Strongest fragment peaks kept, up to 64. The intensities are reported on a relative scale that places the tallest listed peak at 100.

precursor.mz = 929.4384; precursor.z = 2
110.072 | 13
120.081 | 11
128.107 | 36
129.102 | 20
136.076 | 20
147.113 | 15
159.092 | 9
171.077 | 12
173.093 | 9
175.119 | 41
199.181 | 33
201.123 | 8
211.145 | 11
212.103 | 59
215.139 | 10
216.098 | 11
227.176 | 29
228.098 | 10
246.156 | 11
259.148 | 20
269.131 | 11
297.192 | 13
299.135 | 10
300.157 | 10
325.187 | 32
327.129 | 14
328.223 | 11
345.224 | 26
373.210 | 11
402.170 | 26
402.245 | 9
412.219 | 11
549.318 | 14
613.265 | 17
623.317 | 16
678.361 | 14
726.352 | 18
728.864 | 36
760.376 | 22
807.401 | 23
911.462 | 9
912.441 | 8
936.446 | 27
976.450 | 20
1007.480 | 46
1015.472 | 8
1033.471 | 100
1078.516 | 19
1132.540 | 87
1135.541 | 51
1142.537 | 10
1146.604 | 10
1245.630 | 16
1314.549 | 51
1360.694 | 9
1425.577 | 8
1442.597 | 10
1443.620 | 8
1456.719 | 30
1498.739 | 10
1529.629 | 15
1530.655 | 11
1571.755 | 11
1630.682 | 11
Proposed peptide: [+42.0106]-IMDPNIVGSEHYDVAR
Certainty: 0.85
Lower-ranked matches: other [0.15]
Molecular formula: C80H124N22O27S; Bond coverage: 11 of 15; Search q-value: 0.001; Organism: Homo sapiens; Residues whose order the peaks leave open: I1-M2, P4-N5, S9-E10, Y12-D13
Interpreted peaks: 110.072 Imm-H; 128.107 a1; 136.076 Imm-Y; 175.119 y1; 212.103 internal PN; 246.156 y2; 259.148 a2; 269.131 b2-H2O; 325.187 internal PNI; 327.129 internal DPN; 345.224 y3; 402.170 b3; 613.265 b5; 623.317 y5; 726.352 b6; 728.864 y13^2+; 760.376 y6; 807.401 b7-H2O; 976.450 y8; 1033.471 y9; 1132.540 y10; 1245.630 y11; 1456.719 y13; 1571.755 y14

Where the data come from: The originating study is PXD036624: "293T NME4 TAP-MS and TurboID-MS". The sample derives from Homo sapiens. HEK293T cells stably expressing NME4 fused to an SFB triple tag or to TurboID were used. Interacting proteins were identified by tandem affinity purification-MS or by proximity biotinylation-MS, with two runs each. The sample: strain: HEK293T; material: cells; treatment: bait: NME4. Cleaved with trypsin. Fragmentation: HCD; instrument: Q Exactive HF.